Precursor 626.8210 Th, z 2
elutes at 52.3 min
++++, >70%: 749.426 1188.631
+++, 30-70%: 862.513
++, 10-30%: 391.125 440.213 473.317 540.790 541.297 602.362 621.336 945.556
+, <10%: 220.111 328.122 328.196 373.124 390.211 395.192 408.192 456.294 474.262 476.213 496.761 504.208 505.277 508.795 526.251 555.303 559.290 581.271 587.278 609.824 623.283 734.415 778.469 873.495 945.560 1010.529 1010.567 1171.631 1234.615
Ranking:
1. GDAM[Oxidation]LFEGLRK: almost certain, 99%
Formula: C54H89N15O17S
Theoretical neutral mass: 1251.6282 Da
Mass error: -0.6 ppm
Share of listed intensity explained: 59%
Cleavages seen: 6 of 10
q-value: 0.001
Source protein: Protein-arginine deiminase (PADI6, A0AAA9TGP5)
Protein positions: 517-527
Taxon: Bos taurus
Peaks accounted for:
  473.317 y4+
  602.362 y5+
  749.426 y6+
  862.513 y7+
  505.277 y8++
  540.790 y9++
  391.125 b4+
  504.208 b5+
  456.294 y4-NH3+
  496.761 y8-NH3++
  508.795 y9-CH4SO++
  440.213 b5-CH4SO+
  587.278 b6-CH4SO+
  476.213 a5+
  408.192 internal M[Oxidation]LF
  541.297 y9++ M+1

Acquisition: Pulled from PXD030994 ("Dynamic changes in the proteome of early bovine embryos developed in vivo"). The material is from Bos taurus. Conditions of this sample: strain: Holstein (donor dams); material: pooled embryos; setting: developed in vivo; time: 8-12 cell stage. The proteins were cleaved with trypsin. The measurements were made on timsTOF Pro.